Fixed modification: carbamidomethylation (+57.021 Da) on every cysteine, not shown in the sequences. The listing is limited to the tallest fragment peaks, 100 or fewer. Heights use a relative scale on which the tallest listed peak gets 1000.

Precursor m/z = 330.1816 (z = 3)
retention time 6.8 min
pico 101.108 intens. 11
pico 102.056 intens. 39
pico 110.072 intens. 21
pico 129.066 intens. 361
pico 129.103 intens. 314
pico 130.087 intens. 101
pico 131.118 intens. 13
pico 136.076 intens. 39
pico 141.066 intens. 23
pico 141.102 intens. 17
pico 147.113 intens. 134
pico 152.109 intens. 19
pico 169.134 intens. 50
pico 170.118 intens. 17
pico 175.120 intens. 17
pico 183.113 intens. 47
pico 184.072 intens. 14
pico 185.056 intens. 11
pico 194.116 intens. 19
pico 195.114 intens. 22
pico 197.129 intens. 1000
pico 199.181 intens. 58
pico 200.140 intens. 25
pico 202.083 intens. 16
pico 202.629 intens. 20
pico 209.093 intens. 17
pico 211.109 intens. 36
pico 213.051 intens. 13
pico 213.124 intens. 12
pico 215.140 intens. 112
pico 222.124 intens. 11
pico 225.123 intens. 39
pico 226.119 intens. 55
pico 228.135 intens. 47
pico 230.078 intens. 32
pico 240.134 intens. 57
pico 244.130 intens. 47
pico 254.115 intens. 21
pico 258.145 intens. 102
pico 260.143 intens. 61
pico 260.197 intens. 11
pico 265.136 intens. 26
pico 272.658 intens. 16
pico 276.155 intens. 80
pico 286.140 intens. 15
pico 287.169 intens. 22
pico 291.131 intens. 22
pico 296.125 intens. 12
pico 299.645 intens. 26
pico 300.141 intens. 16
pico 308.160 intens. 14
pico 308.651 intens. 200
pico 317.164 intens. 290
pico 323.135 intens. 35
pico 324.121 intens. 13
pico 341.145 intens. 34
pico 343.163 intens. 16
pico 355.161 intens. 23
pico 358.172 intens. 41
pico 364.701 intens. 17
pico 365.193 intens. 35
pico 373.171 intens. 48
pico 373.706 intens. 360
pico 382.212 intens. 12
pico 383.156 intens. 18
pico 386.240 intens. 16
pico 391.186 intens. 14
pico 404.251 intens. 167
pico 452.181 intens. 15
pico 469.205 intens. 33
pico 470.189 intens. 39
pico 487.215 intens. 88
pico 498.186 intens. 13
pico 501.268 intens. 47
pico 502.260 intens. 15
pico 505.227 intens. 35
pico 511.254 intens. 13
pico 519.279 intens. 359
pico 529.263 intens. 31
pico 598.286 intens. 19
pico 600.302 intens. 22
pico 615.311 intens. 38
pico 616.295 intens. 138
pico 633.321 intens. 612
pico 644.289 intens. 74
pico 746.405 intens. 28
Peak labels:
633.321  y5
373.706  y6++
519.279  y4
129.103  y1-H2O
317.164  y5++
308.651  y5-NH3++
404.251  y3
616.295  y5-NH3
147.113  y1
215.140  a2
258.145  y2-H2O
130.087  y1-NH3
487.215  internal NDKE
276.155  y2
260.143  y4++
373.171  internal DKE
501.268  y4-H2O
228.135  internal IN
244.130  internal DK
358.172  internal NDK
102.056  a1
225.123  b2-H2O
615.311  y5-H2O
365.193  y6-NH3++
230.078  internal ND
746.405  y6
200.140  internal IN-CO
355.161  internal DKE-H2O
287.169  y7+++
202.629  y3++
194.116  y3-NH3++
364.701  y6-H2O++
343.163  internal IND
386.240  y3-H2O
202.083  internal ND-CO
308.160  y5-H2O++
101.108  K immonium
Best hit: EIINDKEK
Conf.: confident
Elemental formula: C42H73N11O16 | Calculated mass: 987.5237 Da | Precursor mass error: -0.7 ppm | From protein: V-type proton ATPase subunit a, putative (PF3D7_0806800, Q8IAQ8) | Taxon: Plasmodium falciparum

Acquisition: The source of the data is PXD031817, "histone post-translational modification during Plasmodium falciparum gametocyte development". This one is from Plasmodium falciparum 3D7. Conditions of this sample: strain: 3D7; material: gametocytes; extract: acid-extracted histones, in-gel digest. Cleaved with trypsin. Recorded on Q Exactive Plus.